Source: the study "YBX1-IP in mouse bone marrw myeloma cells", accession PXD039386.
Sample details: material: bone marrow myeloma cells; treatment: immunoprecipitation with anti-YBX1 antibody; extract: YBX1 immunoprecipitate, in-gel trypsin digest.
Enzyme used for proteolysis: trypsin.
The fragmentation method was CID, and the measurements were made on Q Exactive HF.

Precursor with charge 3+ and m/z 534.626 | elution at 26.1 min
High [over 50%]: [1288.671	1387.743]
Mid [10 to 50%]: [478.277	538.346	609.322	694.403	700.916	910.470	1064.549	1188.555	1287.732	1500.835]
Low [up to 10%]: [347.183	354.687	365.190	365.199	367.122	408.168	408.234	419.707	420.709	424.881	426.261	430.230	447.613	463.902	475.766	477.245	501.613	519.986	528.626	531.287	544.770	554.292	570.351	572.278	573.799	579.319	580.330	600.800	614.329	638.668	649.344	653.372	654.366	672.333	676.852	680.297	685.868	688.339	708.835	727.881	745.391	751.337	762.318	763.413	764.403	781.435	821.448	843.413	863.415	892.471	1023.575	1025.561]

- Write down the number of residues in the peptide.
  It contains 13 residues.

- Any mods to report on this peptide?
  Yes. Present: carbamidomethylation on H5.

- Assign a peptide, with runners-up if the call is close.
    TLVAH(cam)IEQDIHLR - fairly high

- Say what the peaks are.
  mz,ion
1387.743,y11
1288.671,y10
538.346,y4
609.322,y9^2
910.470,y7
1500.835,y12
1064.549,b9
478.277,LVAH(cam) internal
781.435,y6
653.372,y5
763.413,y6-18
365.190,VAH(cam) internal
1023.575,y8
685.868,y11-17^2
579.319,b5
892.471,y7-18
408.234,y3-17
600.800,y9-17^2
821.448,b7
430.230,y10^3
528.626,precursor-18^3
764.403,y6-17